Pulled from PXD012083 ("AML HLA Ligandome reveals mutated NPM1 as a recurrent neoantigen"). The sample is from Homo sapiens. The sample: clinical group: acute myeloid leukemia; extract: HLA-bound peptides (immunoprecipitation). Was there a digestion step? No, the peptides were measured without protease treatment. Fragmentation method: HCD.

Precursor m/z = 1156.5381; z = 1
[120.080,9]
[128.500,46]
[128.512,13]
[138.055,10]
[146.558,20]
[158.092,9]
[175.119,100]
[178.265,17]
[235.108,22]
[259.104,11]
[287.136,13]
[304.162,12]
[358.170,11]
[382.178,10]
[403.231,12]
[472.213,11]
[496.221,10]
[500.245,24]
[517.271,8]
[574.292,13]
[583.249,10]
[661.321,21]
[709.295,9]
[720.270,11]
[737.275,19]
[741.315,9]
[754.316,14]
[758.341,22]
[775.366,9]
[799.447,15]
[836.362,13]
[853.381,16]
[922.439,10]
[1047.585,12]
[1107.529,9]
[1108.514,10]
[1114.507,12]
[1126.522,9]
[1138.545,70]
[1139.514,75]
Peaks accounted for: 175.119 = y1 +R | 304.162 = y2 +E | 403.231 = y3 +V | 517.271 = y4 +N | 574.292 = y5 +G | 661.321 = y6 +S | 775.366 = y7 +N | 922.439 = y8 +F | 235.108 = b2 +YA | 382.178 = b3 +F | 496.221 = b4 +N | 583.249 = b5 +S | 754.316 = b7 +GN | 853.381 = b8 +V | 758.341 = y7-NH3 | 737.275 = b7-NH3 | 836.362 = b8-NH3 | 1138.545 = precursor-H2O | 1139.514 = precursor-NH3 | 259.104 = internal NSG | 358.170 = internal SGNV | 120.080 = imm F
Top hit: YAFNSGNVER
Confidence in the match: almost certain, 99%
Molecular formula: C50H73N15O17 | Monoisotopic mass: 1155.5309 Da | Precursor error: -0.1 ppm | Explained intensity: 65% | Backbone bonds with an ion: 8 of 9 | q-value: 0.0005 | Taxon: Homo sapiens